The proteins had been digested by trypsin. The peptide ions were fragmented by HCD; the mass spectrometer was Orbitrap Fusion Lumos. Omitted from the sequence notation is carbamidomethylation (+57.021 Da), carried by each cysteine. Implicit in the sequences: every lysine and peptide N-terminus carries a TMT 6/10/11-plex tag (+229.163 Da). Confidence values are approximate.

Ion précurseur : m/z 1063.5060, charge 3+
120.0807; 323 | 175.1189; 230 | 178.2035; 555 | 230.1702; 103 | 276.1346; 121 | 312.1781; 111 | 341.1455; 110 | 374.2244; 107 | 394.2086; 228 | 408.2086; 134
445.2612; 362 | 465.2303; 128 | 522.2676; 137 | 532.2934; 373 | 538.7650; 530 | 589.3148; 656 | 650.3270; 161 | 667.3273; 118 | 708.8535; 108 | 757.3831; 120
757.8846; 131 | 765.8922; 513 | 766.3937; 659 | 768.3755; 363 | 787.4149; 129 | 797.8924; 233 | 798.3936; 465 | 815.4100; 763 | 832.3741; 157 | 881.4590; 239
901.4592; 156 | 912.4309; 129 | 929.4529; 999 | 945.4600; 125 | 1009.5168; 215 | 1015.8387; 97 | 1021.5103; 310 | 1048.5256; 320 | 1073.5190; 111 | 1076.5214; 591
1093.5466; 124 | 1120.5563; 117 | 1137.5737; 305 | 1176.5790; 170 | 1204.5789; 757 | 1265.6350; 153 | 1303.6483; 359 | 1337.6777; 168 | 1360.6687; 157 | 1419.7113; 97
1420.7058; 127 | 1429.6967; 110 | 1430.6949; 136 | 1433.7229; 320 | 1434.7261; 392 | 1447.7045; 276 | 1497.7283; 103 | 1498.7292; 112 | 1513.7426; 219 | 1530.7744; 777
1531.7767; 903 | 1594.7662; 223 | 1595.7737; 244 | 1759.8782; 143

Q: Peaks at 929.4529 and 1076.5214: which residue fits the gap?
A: Gap 147.0685: phenylalanine (F), residue mass 147.0684.

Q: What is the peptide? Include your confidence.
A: {"SGASGPENFQVGSM(ox)PPAQQQITSGQM(ox)HR": "almost certain, 99%"}

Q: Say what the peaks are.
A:
- 175.1189: y1 +R
- 312.1781: y2 +H
- 832.3741: y7
- 945.4600: y8 +I
- 1073.5190: y9 +Q
- 1497.7283: y13
- 797.8924: y14^2 +P
- 374.2244: b2 +SG
- 445.2612: b3 +A
- 532.2934: b4 +S
- 589.3148: b5 +G
- 815.4100: b7 +PE
- 929.4529: b8 +N
- 1076.5214: b9 +F
- 1204.5789: b10 +Q
- 1303.6483: b11 +V
- 1360.6687: b12 +G
- 1447.7045: b13 +S
- 667.3273: y6-CH4SO
- 768.3755: y7-CH4SO
- 881.4590: y8-CH4SO
- 1009.5168: y9-CH4SO
- 1137.5737: y10-CH4SO
- 1265.6350: y11-CH4SO
- 1433.7229: y13-CH4SO
- 1530.7744: y14-CH4SO
- 765.8922: y14-CH4SO^2
- 912.4309: b8-NH3
- 1429.6967: b13-H2O
- 787.4149: a7
- 901.4592: a8
- 1048.5256: a9
- 1176.5790: a10
- 1419.7113: a13
- 1594.7662: precursor^2
- 276.1346: int. FQ
- 341.1455: int. PEN
- 394.2086: int. PPAQ
- 522.2676: int. PPAQQ
- 650.3270: int. PPAQQQ
- 120.0807: immonium F
- 230.1702: cleaved tag
- 766.3937: y14-CH4SO^2 isotope
- 1420.7058: a13 isotope
- 1430.6949: b13-H2O isotope
- 1434.7261: y13-CH4SO isotope
- 1498.7292: y13 isotope
- 1531.7767: y14-CH4SO isotope